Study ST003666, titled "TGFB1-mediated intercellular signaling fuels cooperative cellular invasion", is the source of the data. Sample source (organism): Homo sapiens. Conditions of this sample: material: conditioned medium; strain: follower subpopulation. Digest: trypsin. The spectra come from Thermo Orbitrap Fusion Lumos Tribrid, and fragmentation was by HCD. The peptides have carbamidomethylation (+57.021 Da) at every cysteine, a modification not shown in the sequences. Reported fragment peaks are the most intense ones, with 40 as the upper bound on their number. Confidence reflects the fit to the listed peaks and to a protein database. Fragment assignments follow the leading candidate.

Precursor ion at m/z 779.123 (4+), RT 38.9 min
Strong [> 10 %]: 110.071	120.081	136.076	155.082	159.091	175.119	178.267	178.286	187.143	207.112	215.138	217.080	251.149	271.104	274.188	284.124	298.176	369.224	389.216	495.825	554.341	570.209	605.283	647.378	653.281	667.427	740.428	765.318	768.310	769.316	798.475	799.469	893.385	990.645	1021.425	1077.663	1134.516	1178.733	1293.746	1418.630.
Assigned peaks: 110.071: immonium H, 120.081: immonium F, 159.091: immonium W, 175.119: y1, 217.080: internal-SE, 298.176: internal-SPL, 369.224: y3, 495.825: y9 2+, 554.341: y5, 570.209: b6, 647.378: y12 2+, 667.427: y6, 740.428: y13 2+, 768.310: b8, 990.645: y9, 1077.663: y10, 1178.733: y11, 1293.746: y12
What it could be: {"GAGSHCPTSQSESNSFWDTSPLLLGKPPR": 0.90}
Theoretical neutral mass: 3112.4672 Da; Bond coverage: 11 of 28; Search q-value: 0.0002; Source protein: Latent-transforming growth factor beta-binding protein 3 (LTBP3, Q9NS15); Residues: 1181-1209; Protein's organism: Homo sapiens; Order not shown by the fragments: G1-C6, P7-T8, S9-F16, P21-L23, G25-K26